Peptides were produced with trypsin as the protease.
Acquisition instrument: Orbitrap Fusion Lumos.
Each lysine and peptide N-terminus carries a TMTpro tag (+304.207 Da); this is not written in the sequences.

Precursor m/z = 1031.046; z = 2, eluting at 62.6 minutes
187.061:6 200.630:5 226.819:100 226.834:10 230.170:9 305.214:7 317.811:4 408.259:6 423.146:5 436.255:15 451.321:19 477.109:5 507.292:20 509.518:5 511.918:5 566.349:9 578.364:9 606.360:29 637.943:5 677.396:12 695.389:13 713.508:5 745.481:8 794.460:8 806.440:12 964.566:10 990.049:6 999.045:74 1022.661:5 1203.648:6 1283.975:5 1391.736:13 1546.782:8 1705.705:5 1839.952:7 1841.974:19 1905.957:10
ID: MAVAESGM[+15.9949]GIVEDK [confident]
Modified residues: oxidation on M8; Formula: C75[13C]14H151N17[15N]4O29S2; Calculated mass: 2060.0779 Da; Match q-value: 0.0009; Observed mass: 2060.077 Da; Order not fixed by the main ion series: S6-M8, G9-I10
Peak assignments: 305.214 -> cleaved tag, 408.259 -> a1, 436.255 -> b1, 451.321 -> y1, 507.292 -> b2, 566.349 -> y2, 578.364 -> a3, 606.360 -> b3, 677.396 -> b4, 695.389 -> y3, 794.460 -> y4, 806.440 -> b5, 964.566 -> y6, 999.045 -> precursor-CH4SO²⁺, 1391.736 -> y11-CH4SO, 1546.782 -> b13-CH4SO